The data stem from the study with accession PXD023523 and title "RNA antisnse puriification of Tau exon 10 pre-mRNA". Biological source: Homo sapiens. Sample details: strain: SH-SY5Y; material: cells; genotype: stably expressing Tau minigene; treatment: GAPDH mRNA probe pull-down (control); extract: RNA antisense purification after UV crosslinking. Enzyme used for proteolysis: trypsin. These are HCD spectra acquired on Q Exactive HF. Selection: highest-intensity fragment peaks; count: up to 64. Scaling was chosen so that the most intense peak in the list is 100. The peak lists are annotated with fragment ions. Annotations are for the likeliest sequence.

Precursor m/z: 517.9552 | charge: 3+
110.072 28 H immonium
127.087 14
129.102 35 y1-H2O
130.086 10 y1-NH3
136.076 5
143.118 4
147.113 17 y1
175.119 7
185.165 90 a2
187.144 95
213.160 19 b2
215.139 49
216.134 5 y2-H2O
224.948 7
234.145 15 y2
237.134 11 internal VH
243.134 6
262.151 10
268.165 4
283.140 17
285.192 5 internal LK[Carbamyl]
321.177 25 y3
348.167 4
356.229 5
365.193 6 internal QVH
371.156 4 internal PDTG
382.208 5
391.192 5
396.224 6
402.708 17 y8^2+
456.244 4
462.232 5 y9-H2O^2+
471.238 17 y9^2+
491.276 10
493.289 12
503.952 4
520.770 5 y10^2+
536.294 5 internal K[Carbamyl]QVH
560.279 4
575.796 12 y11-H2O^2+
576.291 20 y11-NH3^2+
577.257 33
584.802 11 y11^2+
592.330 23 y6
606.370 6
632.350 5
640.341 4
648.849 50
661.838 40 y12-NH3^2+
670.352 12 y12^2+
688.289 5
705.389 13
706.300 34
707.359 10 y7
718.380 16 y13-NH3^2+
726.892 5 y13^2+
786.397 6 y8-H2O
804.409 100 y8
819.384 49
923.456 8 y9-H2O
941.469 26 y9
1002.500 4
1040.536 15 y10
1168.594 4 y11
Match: VLK[Carbamyl]QVHPDTGISSK
Confidence: probable
Error: +1.4 ppm